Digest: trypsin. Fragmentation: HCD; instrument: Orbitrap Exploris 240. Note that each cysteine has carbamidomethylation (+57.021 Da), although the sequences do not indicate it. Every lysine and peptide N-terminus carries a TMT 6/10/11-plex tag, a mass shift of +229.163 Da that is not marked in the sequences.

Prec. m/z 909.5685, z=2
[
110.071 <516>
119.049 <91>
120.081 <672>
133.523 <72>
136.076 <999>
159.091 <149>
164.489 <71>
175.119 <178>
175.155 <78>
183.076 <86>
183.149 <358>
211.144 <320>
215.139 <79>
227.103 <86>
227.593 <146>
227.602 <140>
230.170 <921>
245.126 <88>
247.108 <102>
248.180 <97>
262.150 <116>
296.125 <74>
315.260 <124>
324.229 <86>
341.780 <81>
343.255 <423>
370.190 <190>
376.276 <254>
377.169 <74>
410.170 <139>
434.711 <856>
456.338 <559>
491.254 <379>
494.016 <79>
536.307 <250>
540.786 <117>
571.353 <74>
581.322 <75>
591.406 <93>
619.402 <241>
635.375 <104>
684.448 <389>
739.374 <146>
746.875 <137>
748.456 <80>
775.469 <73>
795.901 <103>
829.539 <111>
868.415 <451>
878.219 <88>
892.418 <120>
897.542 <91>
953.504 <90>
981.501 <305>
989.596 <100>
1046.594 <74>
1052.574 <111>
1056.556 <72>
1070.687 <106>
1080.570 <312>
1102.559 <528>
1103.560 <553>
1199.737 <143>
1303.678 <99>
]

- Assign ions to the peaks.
  376.276 = y1+ +K, 536.307 = y2+ +C, 635.375 = y3+ +V, 748.456 = y4+ +I, 989.596 = y6+ +LQ, 1199.737 = y8+ +PL, 343.255 = b1+ +L, 456.338 = b2+ +L, 619.402 = b3+ +Y, 829.539 = b5+ +PL, 1070.687 = b7+ +LQ, 315.260 = a1+, 591.406 = a3+, 324.229 = PLL internal, 136.076 = Imm-Y, 230.170 = whole tag

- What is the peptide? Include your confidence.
  LLYPLLQIVCK (almost certain)

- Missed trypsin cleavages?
  No, none.